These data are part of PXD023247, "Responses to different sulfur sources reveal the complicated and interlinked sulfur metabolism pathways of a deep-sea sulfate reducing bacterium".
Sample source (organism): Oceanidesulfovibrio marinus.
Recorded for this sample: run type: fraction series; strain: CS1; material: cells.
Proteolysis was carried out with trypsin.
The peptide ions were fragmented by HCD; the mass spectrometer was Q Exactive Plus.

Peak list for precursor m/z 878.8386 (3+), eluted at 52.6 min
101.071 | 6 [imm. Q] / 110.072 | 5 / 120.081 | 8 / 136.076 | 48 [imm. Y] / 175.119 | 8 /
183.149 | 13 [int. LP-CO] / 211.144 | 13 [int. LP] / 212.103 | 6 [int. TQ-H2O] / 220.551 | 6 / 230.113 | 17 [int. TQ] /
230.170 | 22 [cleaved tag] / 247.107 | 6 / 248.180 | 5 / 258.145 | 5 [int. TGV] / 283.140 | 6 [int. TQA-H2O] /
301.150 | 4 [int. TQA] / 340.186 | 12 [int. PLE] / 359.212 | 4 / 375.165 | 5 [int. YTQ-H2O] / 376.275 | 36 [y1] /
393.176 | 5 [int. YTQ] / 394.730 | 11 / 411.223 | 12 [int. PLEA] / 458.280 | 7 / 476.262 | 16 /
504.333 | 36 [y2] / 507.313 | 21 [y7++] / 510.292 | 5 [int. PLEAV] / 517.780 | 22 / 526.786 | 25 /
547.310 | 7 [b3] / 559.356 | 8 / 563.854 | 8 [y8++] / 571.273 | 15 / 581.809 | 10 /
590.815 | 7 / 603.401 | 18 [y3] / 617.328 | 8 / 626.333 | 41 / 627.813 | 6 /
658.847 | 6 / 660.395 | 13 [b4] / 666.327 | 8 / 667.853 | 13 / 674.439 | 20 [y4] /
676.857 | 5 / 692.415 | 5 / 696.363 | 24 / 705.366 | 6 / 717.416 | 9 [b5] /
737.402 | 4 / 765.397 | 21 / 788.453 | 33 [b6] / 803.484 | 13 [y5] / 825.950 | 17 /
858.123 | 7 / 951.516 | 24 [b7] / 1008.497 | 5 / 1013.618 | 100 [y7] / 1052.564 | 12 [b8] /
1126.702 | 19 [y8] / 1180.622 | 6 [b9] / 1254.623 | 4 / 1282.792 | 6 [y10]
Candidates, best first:
* [TMT6plex]-M[Oxidation]VALGAYTQATGVLPLEAVQK[TMT6plex] - 99%
Modifications: a TMT 6/10/11-plex tag on the N-terminus, oxidation on M1 and a TMT 6/10/11-plex tag on K21
Chemical formula: C113[13C]8H202N26[15N]2O34S
Theoretical neutral mass: 2633.4868 Da
Share of listed intensity explained: 62%
Backbone bonds with an ion: 15 of 20
From protein: 2-oxoacid:ferredoxin oxidoreductase subunit gamma (DQK91_04195, A0A6P1ZJW5)
Organism: Oceanidesulfovibrio marinus
Specificity: one end was not made by the enzyme
Order taken from the database: M1-A3, A10-T11, G12-V13, P15-L16